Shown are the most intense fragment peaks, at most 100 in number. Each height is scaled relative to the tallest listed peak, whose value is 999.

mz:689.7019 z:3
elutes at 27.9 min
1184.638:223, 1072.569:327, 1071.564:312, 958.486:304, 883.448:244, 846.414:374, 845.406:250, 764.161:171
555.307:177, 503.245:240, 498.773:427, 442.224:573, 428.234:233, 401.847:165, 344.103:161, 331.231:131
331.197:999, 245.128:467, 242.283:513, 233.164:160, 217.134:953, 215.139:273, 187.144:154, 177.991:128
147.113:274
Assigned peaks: y1 147.113 | b4 442.224 | b9(2+) 498.773 | b10(2+) 555.307 | y7 845.406 | b8 883.448 | y8 958.486 | y9 1071.564 | y9 13C 1072.569 | y10 1184.638
Best hit: GNRNPEKSLLINLHSC[Carbamidomethyl]SK [90%]; else PFLQPYHLIIVQDGDPSK [5%]
Another sequence also explains some of the peaks.
Mods: carbamidomethylation on C16; Bonds covered: 6 of 17; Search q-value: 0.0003

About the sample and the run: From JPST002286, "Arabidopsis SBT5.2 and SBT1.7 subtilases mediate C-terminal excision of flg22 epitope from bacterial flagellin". Recorded for this sample: organism: Arabidopsis thaliana; strain: Columbia; material: native 2D gel piece of submerged culture medium; genotype: wild type; medium: B5 liquid medium with 1% sucrose; extract: in-gel Lys-C/trypsin digest. Enzyme used for proteolysis: trypsin. Peptides were fragmented with HCD and the spectra were recorded on Q Exactive.